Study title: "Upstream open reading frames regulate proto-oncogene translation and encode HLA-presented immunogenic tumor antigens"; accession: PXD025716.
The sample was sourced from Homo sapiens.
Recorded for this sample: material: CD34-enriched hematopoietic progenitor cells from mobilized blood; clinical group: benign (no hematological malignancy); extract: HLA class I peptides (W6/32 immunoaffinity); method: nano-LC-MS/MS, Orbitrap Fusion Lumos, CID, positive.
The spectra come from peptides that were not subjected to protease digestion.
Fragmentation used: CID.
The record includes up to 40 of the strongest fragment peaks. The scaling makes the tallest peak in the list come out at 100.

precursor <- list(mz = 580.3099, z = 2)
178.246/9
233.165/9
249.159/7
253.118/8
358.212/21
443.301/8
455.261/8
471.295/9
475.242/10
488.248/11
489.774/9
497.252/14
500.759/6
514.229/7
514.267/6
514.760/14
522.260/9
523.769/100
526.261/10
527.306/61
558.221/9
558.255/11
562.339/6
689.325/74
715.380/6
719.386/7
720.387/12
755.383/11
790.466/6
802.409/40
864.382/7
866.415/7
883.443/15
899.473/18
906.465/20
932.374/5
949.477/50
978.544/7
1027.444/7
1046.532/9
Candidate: LPFIYRTSY - high, 99%
Elemental formula: C57H82N12O14 | Monoisotopic mass: 1158.6073 Da | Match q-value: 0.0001 | From protein: Protein NYNRIN (NYNRIN, Q9P2P1) | Protein's organism: Homo sapiens | Neutral mass: 1158.605 Da | Order not shown by the fragments: T7-S8
Fragment annotation: 358.212 = b(3); 443.301 = a(4); 471.295 = b(4); 475.242 = y(7)++; 489.774 = b(8)++; 514.760 = y(8)-H2O++; 523.769 = y(8)++; 526.261 = y(4); 689.325 = y(5); 790.466 = b(6); 802.409 = y(6); 949.477 = y(7); 978.544 = b(8); 1046.532 = y(8)